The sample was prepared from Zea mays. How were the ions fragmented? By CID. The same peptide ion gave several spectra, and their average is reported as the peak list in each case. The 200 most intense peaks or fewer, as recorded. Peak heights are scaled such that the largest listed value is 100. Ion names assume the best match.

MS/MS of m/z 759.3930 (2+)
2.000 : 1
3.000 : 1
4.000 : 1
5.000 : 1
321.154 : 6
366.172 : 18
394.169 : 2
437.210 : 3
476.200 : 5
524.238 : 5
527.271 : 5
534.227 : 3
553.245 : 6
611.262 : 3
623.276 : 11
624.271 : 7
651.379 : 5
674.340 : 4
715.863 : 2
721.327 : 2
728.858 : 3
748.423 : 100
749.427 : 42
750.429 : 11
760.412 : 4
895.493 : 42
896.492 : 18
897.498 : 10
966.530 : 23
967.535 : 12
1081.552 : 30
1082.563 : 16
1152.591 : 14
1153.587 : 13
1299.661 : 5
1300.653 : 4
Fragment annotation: 651.379 = y5 | 748.423 = y6 +P | 895.493 = y7 +F | 966.530 = y8 +A | 1081.552 = y9 +D | 1152.591 = y10 +A | 1299.661 = y11 +F | 366.172 = b3 +AFF | 437.210 = b4 +A | 623.276 = b6 +DA | 321.154 = y2-NH3 | 534.227 = b5-H2O | 624.271 = b6 isotope | 749.427 = y6 isotope | 750.429 = y6 2nd isotope | 896.492 = y7 isotope | 897.498 = y7 2nd isotope | 967.535 = y8 isotope | 1082.563 = y9 isotope | 1153.587 = y10 isotope | 1300.653 = y11 isotope
Proposed peptides:
1) AFFADAFPSLLYR - firm
Backbone bonds with an ion: 7 of 12; Residues the ladder does not order: A1-F2, S9-R13